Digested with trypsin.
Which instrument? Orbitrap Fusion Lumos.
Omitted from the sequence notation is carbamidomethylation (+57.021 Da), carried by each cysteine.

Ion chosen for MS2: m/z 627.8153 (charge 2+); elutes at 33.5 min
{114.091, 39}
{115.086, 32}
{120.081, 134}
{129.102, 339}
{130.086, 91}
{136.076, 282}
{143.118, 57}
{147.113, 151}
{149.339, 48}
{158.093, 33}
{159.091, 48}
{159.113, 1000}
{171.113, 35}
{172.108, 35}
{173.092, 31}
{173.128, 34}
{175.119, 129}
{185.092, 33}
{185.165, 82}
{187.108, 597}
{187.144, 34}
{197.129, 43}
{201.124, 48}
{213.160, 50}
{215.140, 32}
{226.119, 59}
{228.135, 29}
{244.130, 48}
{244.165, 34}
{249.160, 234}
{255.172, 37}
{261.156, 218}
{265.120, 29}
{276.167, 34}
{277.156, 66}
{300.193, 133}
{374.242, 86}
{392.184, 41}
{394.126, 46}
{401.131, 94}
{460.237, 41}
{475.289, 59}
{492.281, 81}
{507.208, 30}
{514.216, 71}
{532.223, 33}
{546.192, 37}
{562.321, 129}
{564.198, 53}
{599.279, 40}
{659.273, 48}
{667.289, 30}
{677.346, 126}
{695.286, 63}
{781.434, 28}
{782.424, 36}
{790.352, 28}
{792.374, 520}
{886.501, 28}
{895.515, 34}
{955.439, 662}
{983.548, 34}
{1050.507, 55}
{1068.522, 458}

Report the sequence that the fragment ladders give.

Precursor neutral mass is 1253.616 Da (m/z 627.8153, charge state 2+).

y ladder (C-terminus first), start = water + proton (19.018):
y1 147.113: +128.095 = K
y2 261.156: +114.043 = N
y3 374.242: +113.086 = L/I
y4 475.289: +101.047 = T
y5 562.321: +87.032 = S
y6 677.346: +115.025 = D
y7 792.374: +115.028 = D
y8 955.439: +163.065 = Y
y9 1068.522: +113.083 = L/I
Subtracting the last y ion from MH+: 186.10 = a gap that could be S + V

b series, reading in from the N-terminus, initial value a proton (1.007):
b2 187.108: +186.101 = a gap that could be S + V
b3 300.193: +113.085 = L/I

From these steps alone: [gap 186.101]LYDDSTLNK. Any L could be I.

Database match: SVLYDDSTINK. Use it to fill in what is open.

SV weighs 186.100, for the gap of 186.101.
Total: 1253.614 Da calculated, 1253.616 Da from the precursor.

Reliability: near certain
Fragment ions:
147.113: y1
261.156: y2
374.242: y3
475.289: y4
562.321: y5
677.346: y6
792.374: y7
955.439: y8
1068.522: y9
187.108: b2
300.193: b3
129.102: y1-18
130.086: y1-17
244.130: y2-17
1050.507: y9-18
159.113: a2
185.165: internal VL-28
187.144: internal TI-28
197.129: internal TI-18
213.160: internal VL
215.140: internal TI
228.135: internal IN
249.160: internal LY-28
277.156: internal LY
392.184: internal LYD
394.126: internal YDD
507.208: internal LYDD
136.076: immonium Y